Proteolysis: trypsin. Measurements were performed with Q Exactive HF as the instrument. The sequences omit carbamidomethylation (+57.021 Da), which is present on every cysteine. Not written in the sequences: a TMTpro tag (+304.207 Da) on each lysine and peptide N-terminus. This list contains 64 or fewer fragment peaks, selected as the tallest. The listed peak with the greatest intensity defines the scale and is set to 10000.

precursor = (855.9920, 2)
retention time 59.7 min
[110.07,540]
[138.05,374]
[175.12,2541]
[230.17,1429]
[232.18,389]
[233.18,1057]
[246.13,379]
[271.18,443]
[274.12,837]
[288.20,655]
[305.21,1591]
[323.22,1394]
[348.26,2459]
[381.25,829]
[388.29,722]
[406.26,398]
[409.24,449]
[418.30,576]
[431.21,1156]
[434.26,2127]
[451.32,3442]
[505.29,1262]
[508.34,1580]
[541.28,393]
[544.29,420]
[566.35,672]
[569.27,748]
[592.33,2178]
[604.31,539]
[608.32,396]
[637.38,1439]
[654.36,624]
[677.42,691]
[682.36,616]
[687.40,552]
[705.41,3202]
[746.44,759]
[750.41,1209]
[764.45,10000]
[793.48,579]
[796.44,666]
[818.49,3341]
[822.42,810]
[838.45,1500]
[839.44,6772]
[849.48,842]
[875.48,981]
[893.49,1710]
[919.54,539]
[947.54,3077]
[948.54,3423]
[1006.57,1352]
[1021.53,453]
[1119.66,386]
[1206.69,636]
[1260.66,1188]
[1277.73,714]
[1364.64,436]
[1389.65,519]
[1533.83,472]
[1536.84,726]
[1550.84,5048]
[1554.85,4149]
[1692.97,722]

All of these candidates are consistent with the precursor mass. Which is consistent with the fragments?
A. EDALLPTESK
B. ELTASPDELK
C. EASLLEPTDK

Result: C, EASLLEPTDK.

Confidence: 99%
Identified fragments: 764.45 [y4]; 451.32 [y1]; 948.54 [b6 isotope]; 818.49 [b5]; 705.41 [b4]; 947.54 [b6]; 592.33 [b3]; 434.26 [b1]; 893.49 [y5]; 305.21 [cleaved tag]; 1006.57 [y6]; 505.29 [b2]; 1260.66 [b9]; 875.48 [y5-H2O]; 746.44 [y4-H2O]; 1277.73 [y9]; 677.42 [a4]; 566.35 [y2]; 1206.69 [y8]; 687.40 [b4-H2O]; 919.54 [a6]; 406.26 [a1]; 1119.66 [y7]